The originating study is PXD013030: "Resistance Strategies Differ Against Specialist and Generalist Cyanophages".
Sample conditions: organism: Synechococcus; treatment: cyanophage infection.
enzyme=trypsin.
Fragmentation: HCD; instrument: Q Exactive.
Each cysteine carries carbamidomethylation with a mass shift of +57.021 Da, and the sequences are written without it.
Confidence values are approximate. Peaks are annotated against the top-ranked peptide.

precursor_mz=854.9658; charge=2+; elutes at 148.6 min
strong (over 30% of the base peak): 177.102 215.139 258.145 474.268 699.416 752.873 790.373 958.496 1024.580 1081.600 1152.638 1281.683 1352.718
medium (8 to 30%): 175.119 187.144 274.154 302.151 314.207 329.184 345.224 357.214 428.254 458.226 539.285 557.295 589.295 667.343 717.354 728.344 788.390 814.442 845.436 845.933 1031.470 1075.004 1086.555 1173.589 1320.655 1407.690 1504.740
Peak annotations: y11 1081.600; y10 1024.580; y12 1152.638; b3 258.145; y7 699.416; y14 1352.718; y13 1281.683; b5 428.254; y3 345.224; b4 357.214; y1 175.119; b6 557.295; b6-H2O 539.285; y8 814.442; b8-H2O 667.343
Putative peptide: TGVVAEAGPLDGPTVGLR, probability 0.99
Precursor mass error: +0.9 ppm
Share of listed intensity explained: 49%
Bond coverage: 10 of 17
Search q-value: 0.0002
Precursor neutral mass: 1707.917 Da
Order not shown by the fragments: T1-V3, P9-L10, G12-V15, G16-L17